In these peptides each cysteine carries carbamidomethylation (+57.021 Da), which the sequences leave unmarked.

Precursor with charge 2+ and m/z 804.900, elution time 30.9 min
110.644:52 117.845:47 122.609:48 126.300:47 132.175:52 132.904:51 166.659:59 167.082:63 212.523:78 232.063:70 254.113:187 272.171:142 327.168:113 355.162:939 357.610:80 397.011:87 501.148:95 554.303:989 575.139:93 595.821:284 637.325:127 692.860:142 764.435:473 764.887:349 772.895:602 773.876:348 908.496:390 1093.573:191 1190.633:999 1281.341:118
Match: (+42.01)-M(+15.99)QTPGQGSPLPGQPR, fairly high, 90%
Modified residues: acetylation on the N-terminus and oxidation on M1
Calculated mass: 1607.7726 Da
Explained intensity: 74%
Bonds covered: 6 of 14
Source protein: CHD1 helical C-terminal domain containing protein 1 (CHCT1, Q86WR6)
Species: Homo sapiens
Stretches of unproven order: M1-T3, G5-Q6, G7-S8, P9-L10, P11-Q13, P14-R15
Explained peaks:
| m/z | ion |
|---|---|
| 1190.633 | y12 |
| 554.303 | y5 |
| 355.162 | b3-CH4SO |
| 772.895 | precursor-CH4SO^2 |
| 764.435 | y7 |
| 908.496 | y9 |
| 595.821 | y12^2 |
| 1093.573 | y11 |
| 254.113 | b2-CH4SO |
| 272.171 | y2 |
| 637.325 | y13-H2O^2 |
| 327.168 | internal QTP |

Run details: Species sampled: Homo sapiens. Fragmentation used: HCD.